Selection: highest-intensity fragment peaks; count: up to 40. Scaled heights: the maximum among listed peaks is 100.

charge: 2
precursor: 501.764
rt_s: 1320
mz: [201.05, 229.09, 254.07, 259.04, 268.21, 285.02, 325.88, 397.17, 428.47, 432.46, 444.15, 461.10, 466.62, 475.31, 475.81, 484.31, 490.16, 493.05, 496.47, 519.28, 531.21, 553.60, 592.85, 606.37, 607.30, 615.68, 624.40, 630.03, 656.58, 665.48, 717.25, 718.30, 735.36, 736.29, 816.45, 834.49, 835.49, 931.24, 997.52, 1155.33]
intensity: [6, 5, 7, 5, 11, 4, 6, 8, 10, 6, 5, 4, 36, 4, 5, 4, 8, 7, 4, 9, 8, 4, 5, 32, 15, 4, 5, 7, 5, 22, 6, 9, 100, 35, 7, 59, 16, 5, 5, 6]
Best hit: APVESSGTVR - 99%
PTMs: none; Monoisotopic mass: 1001.5142 Da; Explained intensity: 68%; Backbone bonds with an ion: 6 of 9; Observed mass: 1001.513 Da; Residues the ladder does not order: G7-R10
Peak assignments: 268.21 [b3] | 397.17 [b4] | 432.46 [y4] | 466.62 [y9++] | 484.31 [b5] | 519.28 [y5] | 606.37 [y6] | 607.30 [y6 isotope] | 718.30 [y7-NH3] | 735.36 [y7] | 736.29 [y7 isotope] | 816.45 [y8-H2O] | 834.49 [y8] | 835.49 [y8 isotope]

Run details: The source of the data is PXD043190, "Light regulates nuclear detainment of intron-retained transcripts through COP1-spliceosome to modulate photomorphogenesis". Sample organism: Arabidopsis thaliana. Sample details: genotype: DCS6 overexpression (YFP tag); treatment: immunoprecipitation bait DCS6 (YFP tag). Enzymatic digestion was performed using trypsin. Spectra from Orbitrap Fusion, fragmentation method HCD. Low-resolution MS/MS; allow 0.5 m/z on fragment masses.